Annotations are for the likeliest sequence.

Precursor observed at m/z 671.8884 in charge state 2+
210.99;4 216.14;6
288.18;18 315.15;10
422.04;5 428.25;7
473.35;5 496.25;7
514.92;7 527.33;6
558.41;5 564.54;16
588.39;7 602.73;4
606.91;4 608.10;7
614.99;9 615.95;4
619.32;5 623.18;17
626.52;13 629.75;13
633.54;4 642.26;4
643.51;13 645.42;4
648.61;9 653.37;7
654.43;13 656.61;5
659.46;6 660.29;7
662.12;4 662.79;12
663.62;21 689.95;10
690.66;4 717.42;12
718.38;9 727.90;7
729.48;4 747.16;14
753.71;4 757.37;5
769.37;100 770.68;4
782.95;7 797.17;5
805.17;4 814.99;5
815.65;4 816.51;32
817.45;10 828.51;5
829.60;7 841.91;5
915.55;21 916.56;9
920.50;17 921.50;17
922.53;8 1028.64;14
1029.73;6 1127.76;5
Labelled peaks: [(216.14, "b(2)"), (288.18, "y(2)"), (315.15, "b(3)"), (428.25, "b(4)"), (473.35, "y(4)"), (514.92, "y(9)++"), (527.33, "b(5)"), (564.54, "y(10)++"), (588.39, "y(5)"), (626.52, "b(6)"), (662.79, "precursor-H2O++"), (717.42, "y(6)"), (816.51, "y(7)"), (817.45, "y(7) 13C"), (915.55, "y(8)"), (916.56, "y(8) 13C"), (1028.64, "y(9)"), (1029.73, "y(9) 13C"), (1127.76, "y(10)")]
Rank 1: SQVLVVEDGKIR, probability 99%
PTMs: none; Chemical formula: C58H103N17O19; Precursor error: +0.5 ppm; Explained intensity: 33%; Bond coverage: 8 of 11; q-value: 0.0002; From protein: ABC transporter domain-containing protein (CHLRE_01g034950v5, A0A2K3E754); Organism: Chlamydomonas reinhardtii; Precursor neutral mass: 1341.762 Da; Order taken from the database: S1-Q2, G9-K10, I11-R12

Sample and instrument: The biological source of the sample is Chlamydomonas reinhardtii. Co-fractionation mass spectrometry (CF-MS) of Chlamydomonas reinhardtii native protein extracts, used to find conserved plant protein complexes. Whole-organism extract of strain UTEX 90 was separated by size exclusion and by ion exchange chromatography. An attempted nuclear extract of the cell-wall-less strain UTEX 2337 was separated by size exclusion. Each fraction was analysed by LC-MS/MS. Conditions of this sample: run type: fraction series; strain: UTEX 2337 (cell wall-less); material: whole cells; extract: nuclear extract (CelLytic PN kit); method: size exclusion fractionation (BioSep-SEC-s4000), Orbitrap Fusion; fraction: 27. The sample was digested using trypsin. Fragments were measured at unit resolution, so match them within 0.5 m/z.